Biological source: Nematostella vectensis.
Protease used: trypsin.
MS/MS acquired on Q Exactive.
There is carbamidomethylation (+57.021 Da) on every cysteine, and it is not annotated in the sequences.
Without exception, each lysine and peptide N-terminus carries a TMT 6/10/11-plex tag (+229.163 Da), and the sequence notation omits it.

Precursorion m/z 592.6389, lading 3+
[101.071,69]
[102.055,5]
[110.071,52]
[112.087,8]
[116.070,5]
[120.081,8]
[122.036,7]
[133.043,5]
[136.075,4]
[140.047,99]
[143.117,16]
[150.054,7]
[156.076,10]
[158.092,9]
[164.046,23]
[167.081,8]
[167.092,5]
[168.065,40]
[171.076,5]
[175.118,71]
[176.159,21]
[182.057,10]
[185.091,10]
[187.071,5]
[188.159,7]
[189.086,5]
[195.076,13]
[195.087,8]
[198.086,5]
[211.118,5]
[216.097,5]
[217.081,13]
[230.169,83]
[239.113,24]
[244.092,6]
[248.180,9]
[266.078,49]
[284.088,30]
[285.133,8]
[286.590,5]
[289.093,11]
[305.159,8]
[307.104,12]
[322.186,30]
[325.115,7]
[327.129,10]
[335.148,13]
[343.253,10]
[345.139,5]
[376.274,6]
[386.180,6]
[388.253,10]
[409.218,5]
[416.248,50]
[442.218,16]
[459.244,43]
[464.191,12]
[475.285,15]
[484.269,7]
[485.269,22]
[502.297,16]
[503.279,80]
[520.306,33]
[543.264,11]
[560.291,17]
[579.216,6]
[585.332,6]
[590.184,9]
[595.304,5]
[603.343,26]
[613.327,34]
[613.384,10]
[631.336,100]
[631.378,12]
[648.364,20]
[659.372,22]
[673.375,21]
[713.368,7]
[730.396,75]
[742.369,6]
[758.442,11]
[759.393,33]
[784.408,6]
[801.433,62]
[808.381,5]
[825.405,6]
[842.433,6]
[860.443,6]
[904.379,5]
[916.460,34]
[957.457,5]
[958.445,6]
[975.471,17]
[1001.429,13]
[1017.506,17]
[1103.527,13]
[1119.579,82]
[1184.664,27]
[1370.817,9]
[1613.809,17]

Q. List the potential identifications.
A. WSQQTDAGITHFR
Confidence: 99%
Next best: none close

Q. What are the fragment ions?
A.
101.071,imm. Q
110.071,imm. H
112.087,imm. R-NH3
120.081,imm. F
158.092,y1-NH3
175.118,y1
187.071,internal DA
189.086,internal TD-CO
198.086,internal SQ-H2O
211.118,internal TH-CO
216.097,internal SQ
217.081,internal TD
230.169,intact tag
239.113,internal TH
244.092,internal DAG
285.133,internal HF
305.159,y2-NH3
322.186,y2
327.129,internal QTD-H2O
345.139,internal QTD
386.180,internal THF
388.253,a1
409.218,internal GITH
416.248,b1
442.218,y3-NH3
459.244,y3
475.285,a2
485.269,b2-H2O
503.279,b2
543.264,y4-NH3
560.291,y4
603.343,a3
613.327,b3-H2O
631.336,b3
673.375,y5
713.368,y6-NH3
730.396,y6
742.369,b4-NH3
759.393,b4
784.408,y7-NH3
801.433,y7
842.433,b5-H2O
860.443,b5
916.460,y8
957.457,b6-H2O
958.445,b6-NH3
975.471,b6
1017.506,y9
1103.527,b8